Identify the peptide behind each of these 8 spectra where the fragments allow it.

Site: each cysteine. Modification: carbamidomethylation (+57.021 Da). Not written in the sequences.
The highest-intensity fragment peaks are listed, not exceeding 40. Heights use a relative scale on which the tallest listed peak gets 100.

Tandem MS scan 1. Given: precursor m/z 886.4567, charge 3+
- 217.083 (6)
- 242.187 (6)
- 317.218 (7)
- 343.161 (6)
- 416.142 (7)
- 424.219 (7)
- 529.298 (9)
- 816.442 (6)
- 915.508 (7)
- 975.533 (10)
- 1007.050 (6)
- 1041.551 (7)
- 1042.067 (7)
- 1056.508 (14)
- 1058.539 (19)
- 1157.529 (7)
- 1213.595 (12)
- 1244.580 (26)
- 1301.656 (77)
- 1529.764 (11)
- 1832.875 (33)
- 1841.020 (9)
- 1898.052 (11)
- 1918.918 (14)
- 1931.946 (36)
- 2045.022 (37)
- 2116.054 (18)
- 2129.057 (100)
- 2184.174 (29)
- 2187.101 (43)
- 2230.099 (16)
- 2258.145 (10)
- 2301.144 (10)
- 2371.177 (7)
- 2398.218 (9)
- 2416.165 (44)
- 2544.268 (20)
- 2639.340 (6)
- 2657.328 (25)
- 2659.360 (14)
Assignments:
m/z 317.218: y3 +GLK
m/z 816.442: y7
m/z 915.508: y8 +V
m/z 1918.918: y17
m/z 2129.057: y19 +PI
m/z 2230.099: y20 +T
m/z 2301.144: y21 +A
m/z 2416.165: y22 +D
m/z 2544.268: y23 +K
m/z 242.187: b2 +IK
m/z 529.298: b5 +DAT
m/z 1056.508: b10
m/z 2657.328: p
Ranking:
1. IKDATPISDDNESDKLVQELEGLK (strong)

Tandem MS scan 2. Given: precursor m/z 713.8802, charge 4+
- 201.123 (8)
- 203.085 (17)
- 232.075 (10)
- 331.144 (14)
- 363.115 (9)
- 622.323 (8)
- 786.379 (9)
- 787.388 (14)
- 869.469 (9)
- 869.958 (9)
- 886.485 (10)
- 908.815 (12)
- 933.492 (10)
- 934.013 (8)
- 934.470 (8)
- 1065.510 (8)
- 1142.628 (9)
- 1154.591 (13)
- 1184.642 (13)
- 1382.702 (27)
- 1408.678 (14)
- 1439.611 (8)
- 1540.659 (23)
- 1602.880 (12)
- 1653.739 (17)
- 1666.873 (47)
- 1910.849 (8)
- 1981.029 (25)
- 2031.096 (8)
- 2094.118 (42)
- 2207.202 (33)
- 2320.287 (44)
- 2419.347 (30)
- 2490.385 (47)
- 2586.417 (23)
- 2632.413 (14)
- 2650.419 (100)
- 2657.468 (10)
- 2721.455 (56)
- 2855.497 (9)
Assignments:
m/z 1184.642: y10
m/z 1666.873: y14
m/z 1981.029: y17 +DKA
m/z 2094.118: y18 +L
m/z 2207.202: y19 +L
m/z 2320.287: y20 +L
m/z 2419.347: y21 +V
m/z 2490.385: y22 +A
m/z 2650.419: y23 +C
m/z 2721.455: y24 +A
m/z 203.085: b2 +MA
m/z 363.115: b3 +C
m/z 1602.880: y14-CH4SO
m/z 2586.417: y23-CH4SO
m/z 2632.413: y23-H2O
m/z 2657.468: y24-CH4SO
m/z 201.123: TV internal
m/z 232.075: AC internal
m/z 331.144: CAV internal
Ranking:
1. MACAVLLLDKAPTFHHM[+15.9949]QVLVNTVK (very strong)

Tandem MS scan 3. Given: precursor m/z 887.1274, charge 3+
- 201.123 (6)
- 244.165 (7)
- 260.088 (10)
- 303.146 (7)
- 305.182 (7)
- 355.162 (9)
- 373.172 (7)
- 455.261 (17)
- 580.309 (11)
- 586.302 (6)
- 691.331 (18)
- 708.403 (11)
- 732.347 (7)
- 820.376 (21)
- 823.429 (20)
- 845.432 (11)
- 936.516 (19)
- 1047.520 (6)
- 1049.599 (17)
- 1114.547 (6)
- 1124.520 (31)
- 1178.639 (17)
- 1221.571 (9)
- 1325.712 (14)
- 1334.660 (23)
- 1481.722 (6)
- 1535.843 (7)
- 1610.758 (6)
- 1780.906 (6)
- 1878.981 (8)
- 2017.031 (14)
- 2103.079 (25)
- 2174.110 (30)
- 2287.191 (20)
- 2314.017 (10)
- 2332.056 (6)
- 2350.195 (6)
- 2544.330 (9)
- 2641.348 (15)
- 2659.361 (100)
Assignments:
m/z 305.182: y3 +TGK
m/z 580.309: y5 +FQ
m/z 708.403: y6 +K
m/z 823.429: y7 +D
m/z 936.516: y8 +L
m/z 1049.599: y9 +L
m/z 1178.639: y10 +E
m/z 1325.712: y11 +F
m/z 1535.843: y13 +PL
m/z 1878.981: y16 +VDE
m/z 2103.079: y18 +SH
m/z 2174.110: y19 +A
m/z 2287.191: y20 +L
m/z 2544.330: y23 +GSL
m/z 260.088: b3 +DGS
m/z 373.172: b4 +L
m/z 1124.520: b11
m/z 1221.571: b12 +P
m/z 1334.660: b13 +L
m/z 1481.722: b14 +F
m/z 1610.758: b15 +E
m/z 355.162: b4-H2O
m/z 2659.361: p
m/z 201.123: SL internal
Ranking:
1. DGSLLASHVDEPLFELLDKFQTGK (very strong)

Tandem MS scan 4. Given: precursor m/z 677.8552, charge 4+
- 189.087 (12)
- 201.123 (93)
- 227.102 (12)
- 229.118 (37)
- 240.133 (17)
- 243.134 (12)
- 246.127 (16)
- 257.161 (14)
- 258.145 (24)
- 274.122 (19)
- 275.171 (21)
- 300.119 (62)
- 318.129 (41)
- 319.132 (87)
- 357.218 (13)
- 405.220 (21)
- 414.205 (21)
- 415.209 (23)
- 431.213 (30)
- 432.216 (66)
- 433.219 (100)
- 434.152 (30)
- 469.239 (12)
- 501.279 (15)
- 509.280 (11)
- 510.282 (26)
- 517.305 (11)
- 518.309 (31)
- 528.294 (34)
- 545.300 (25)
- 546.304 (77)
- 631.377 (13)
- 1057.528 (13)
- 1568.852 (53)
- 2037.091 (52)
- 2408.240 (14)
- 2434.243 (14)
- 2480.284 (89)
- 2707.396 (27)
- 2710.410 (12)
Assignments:
m/z 275.171: y2 +QK
m/z 631.377: y5 +KLD
m/z 1568.852: y13
m/z 2037.091: y17
m/z 2480.284: y21
m/z 229.118: b2 +DL
m/z 2434.243: b21
m/z 257.161: y2-H2O
m/z 258.145: y2-NH3
m/z 201.123: a2
m/z 469.239: KPEN internal
Ranking:
1. DLADEKPENKPEIDELLQKLDQK (weak)

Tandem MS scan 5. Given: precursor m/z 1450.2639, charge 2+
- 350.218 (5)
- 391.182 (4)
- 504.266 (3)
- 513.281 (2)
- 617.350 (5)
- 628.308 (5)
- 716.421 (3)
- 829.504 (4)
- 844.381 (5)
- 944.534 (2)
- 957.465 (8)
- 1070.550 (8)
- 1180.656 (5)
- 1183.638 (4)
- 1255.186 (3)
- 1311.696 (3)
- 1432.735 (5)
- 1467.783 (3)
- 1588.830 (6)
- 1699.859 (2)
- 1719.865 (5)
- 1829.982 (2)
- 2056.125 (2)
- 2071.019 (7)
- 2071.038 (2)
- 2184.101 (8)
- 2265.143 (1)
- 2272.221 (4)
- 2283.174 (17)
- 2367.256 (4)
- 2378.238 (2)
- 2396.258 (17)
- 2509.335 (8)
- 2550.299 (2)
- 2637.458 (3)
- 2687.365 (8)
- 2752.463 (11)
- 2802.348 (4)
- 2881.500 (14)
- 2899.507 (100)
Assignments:
m/z 391.182: y3 +KDE
m/z 504.266: y4 +L
m/z 617.350: y5 +L
m/z 716.421: y6 +V
m/z 829.504: y7 +I
m/z 944.534: y8 +D
m/z 1180.656: y10 +HV
m/z 1432.735: y12 +HD
m/z 1588.830: y14 +GV
m/z 1829.982: y16 +LQ
m/z 2056.125: y18 +LL
m/z 2272.221: y20 +SE
m/z 2550.299: y22 +YD
m/z 2687.365: y23 +H
m/z 350.218: b3 +IVH
m/z 513.281: b4 +Y
m/z 628.308: b5 +D
m/z 844.381: b7 +SE
m/z 957.465: b8 +L
m/z 1070.550: b9 +L
m/z 1183.638: b10 +L
m/z 1311.696: b11 +Q
m/z 1467.783: b13 +GV
m/z 1719.865: b15 +HD
m/z 2071.019: b18 +HVD
m/z 2184.101: b19 +I
m/z 2283.174: b20 +V
m/z 2396.258: b21 +L
m/z 2509.335: b22 +L
m/z 1255.186: b22++
m/z 2637.458: b23 +K
m/z 2752.463: b24 +D
m/z 1699.859: y15-NH3
m/z 2265.143: b20-H2O
m/z 2378.238: b21-H2O
m/z 2899.507: p
Ranking:
1. IVHYDSELLLQGVHDHVDIVLLKDE (very strong)

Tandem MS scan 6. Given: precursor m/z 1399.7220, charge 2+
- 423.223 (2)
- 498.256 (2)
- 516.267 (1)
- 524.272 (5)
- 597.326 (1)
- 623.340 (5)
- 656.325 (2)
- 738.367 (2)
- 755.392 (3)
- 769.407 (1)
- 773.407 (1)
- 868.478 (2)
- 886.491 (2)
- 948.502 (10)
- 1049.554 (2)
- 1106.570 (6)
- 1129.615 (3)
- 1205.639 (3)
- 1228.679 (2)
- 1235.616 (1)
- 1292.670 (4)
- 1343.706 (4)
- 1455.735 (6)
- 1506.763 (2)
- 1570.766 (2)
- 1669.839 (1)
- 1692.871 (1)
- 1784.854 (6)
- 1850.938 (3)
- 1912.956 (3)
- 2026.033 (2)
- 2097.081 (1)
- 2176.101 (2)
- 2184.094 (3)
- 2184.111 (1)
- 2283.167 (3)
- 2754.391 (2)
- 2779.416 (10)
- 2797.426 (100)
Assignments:
m/z 423.223: y3 +FEK
m/z 524.272: y4 +T
m/z 623.340: y5 +V
m/z 738.367: y6 +D
m/z 948.502: y8 +PL
m/z 1049.554: y9 +T
m/z 1106.570: y10 +G
m/z 1205.639: y11 +V
m/z 1292.670: y12 +S
m/z 1455.735: y13 +Y
m/z 1570.766: y14 +D
m/z 1669.839: y15 +V
m/z 1784.854: y16 +D
m/z 1912.956: y17 +K
m/z 2026.033: y18 +I
m/z 2097.081: y19 +A
m/z 2184.111: y20 +S
m/z 2283.167: y21 +V
m/z 516.267: b5
m/z 773.407: b8 +VSA
m/z 886.491: b9 +I
m/z 1129.615: b11 +KD
m/z 1228.679: b12 +V
m/z 1343.706: b13 +D
m/z 1506.763: b14 +Y
m/z 1692.871: b16 +SV
m/z 1850.938: b18 +GT
m/z 2176.101: b21 +PLD
m/z 498.256: b5-H2O
m/z 597.326: b6-H2O
m/z 755.392: b8-H2O
m/z 868.478: b9-H2O
Ranking:
1. VTVTDVSAIKDVDYSVGTPLDVTFEK (very strong)

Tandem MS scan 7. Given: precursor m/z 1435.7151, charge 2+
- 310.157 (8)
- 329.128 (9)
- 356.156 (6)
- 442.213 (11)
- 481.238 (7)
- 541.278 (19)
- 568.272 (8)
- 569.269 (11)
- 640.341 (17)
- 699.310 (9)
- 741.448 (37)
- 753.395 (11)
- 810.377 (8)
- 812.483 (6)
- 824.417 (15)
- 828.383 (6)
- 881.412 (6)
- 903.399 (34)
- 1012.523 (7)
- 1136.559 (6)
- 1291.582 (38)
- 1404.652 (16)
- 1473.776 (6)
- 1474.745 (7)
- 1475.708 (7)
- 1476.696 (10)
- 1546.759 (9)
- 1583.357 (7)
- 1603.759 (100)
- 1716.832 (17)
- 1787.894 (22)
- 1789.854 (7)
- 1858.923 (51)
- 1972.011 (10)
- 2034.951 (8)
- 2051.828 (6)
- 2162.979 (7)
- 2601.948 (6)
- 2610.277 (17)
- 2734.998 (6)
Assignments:
m/z 481.238: y4
m/z 568.272: y5 +S
m/z 699.310: y6 +M
m/z 903.399: y8 +GF
m/z 1291.582: y12
m/z 1404.652: y13 +L
m/z 1475.708: y14 +A
m/z 1546.759: y15 +A
m/z 1603.759: y16 +G
m/z 1716.832: y17 +I
m/z 1787.894: y18 +A
m/z 1858.923: y19 +A
m/z 1972.011: y20 +I
m/z 828.383: b11
m/z 1012.523: b13 +AI
m/z 2610.277: b30
m/z 810.377: b11-H2O
m/z 881.412: b12-H2O
m/z 1136.559: b15-H2O
m/z 356.156: PGGGS internal
Ranking:
1. TSAPGGGSAAAAIAAIGAALGTMVGFMSYGNK (strong)

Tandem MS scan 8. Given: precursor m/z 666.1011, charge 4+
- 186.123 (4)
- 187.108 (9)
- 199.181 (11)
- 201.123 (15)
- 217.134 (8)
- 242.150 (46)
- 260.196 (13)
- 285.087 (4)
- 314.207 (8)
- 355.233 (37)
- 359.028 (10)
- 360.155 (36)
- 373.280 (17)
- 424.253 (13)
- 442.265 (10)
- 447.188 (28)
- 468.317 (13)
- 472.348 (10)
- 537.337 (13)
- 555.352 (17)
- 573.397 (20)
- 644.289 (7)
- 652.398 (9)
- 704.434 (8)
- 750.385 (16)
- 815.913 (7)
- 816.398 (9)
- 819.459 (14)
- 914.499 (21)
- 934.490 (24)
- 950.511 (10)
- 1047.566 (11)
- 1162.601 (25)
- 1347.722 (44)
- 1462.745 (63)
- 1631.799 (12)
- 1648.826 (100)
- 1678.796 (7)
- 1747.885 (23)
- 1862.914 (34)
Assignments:
m/z 260.196: y2 +IK
m/z 373.280: y3 +L
m/z 472.348: y4 +V
m/z 573.397: y5 +T
m/z 704.434: y6 +M
m/z 819.459: y7 +D
m/z 934.490: y8 +D
m/z 1047.566: y9 +L
m/z 1162.601: y10 +D
m/z 1347.722: y12 +GK
m/z 1462.745: y13 +D
m/z 1648.826: y14 +W
m/z 1747.885: y15 +V
m/z 1862.914: y16 +D
m/z 242.150: b2 +LQ
m/z 355.233: b3 +L
m/z 468.317: b4 +L
m/z 555.352: b5 +S
m/z 652.398: b6 +P
m/z 914.499: b8 +FD
m/z 750.385: b13++
m/z 1631.799: y14-NH3
m/z 815.913: y14-H2O++
m/z 816.398: y14-NH3++
m/z 537.337: b5-H2O
m/z 186.123: GK internal
m/z 201.123: LS internal
m/z 314.207: LLS internal
m/z 360.155: PFD internal
m/z 442.265: QLLS internal
m/z 447.188: SPFD internal
Ranking:
1. LQLLSPFDVWDGKDLDDMTVLIK (very strong)

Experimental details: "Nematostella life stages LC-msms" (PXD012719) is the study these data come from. organism=Nematostella vectensis. Protein digestion was performed with trypsin. MS instrument: Q Exactive. Multiply charged fragments may be listed at their singly charged m/z, since the data were charge-deconvoluted.